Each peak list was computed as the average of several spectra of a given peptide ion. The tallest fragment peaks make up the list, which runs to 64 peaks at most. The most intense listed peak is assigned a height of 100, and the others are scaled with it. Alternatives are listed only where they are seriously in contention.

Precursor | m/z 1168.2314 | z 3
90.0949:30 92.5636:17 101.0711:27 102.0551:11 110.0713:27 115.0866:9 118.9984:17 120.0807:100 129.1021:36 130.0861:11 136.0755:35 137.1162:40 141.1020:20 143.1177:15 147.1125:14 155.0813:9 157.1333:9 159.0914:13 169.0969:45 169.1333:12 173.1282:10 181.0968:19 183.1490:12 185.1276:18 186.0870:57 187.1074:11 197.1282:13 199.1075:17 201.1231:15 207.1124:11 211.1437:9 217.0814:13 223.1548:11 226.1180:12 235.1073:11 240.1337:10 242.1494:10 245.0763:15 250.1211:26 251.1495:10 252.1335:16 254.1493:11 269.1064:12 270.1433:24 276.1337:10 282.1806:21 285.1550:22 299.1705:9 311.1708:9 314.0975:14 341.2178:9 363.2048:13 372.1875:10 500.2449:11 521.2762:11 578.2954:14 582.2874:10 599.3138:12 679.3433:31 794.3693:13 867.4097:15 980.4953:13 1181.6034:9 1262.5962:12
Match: ANVSQVMHIIGDVAGRDC[+57.0215]VLVDDMIDTGGTLCK (very likely, 90%)
Modified residues: carbamidomethylation on C18; Formula: C145H244N42O50S4; Calculated monoisotopic mass: 3501.6724 Da; Explained intensity: 34%; Bond coverage: 14 of 32; From protein: Ribose-phosphate pyrophosphokinase (prs, P0A717); Position in protein: 199-231
Peak identities: y1 = 147.1125; y2 = 250.1211; y3 = 363.2048; y5 = 521.2762; y6 = 578.2954; y7 = 679.3433; y8 = 794.3693; b2 = 186.0870; b3 = 285.1550; b4 = 372.1875; b5 = 500.2449; b6 = 599.3138; b8 = 867.4097; b9 = 980.4953; y1-H2O = 129.1021; y1-NH3 = 130.0861; y5-H2O^2+ = 252.1335; b6-NH3 = 582.2874; Q immonium = 101.0711; H immonium = 110.0713

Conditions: Sample organism: Escherichia coli. How were the ions fragmented? By HCD.